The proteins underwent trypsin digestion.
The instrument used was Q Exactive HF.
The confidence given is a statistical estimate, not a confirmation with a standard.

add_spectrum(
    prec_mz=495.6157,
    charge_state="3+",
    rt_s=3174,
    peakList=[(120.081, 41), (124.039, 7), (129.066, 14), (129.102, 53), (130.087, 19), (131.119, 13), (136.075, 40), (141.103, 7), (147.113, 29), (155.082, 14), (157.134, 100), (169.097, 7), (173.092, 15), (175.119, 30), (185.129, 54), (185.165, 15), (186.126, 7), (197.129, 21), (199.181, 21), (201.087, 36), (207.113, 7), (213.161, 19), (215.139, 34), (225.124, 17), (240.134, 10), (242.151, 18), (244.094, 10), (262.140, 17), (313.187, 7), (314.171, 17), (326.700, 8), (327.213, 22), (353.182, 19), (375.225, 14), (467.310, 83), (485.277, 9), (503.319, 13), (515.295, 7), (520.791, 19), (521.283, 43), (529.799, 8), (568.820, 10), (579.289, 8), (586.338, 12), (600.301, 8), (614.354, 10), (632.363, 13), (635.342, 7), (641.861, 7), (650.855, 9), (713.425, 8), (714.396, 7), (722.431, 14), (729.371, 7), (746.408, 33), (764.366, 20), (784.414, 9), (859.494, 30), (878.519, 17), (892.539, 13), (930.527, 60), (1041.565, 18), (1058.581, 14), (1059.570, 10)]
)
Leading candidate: LAELQALNEKLDK (99%)
Cleavages seen: 11 of 12 | Precursor neutral mass: 1483.825 Da | Stretches of unproven order: L1-A2
Explained peaks: y1 147.113 | y2 262.140 | y3 375.225 | y4 503.319 | y5 632.363 | y6 746.408 | y7 859.494 | y8 930.527 | y9 1058.581 | y9^2 529.799 | y10^2 586.338 | y11^2 650.855 | b2 185.129 | b3 314.171 | y1-H2O 129.102 | y1-NH3 130.087 | y5-H2O 614.354 | y6-NH3 729.371 | y9-NH3 1041.565 | y9-H2O^2 520.791 | y9-NH3^2 521.283 | y11-H2O^2 641.861 | a2 157.134 | int. AE-CO 173.092 | int. AE 201.087 | int. LQ 242.151 | int. NE 244.094 | int. LQA 313.187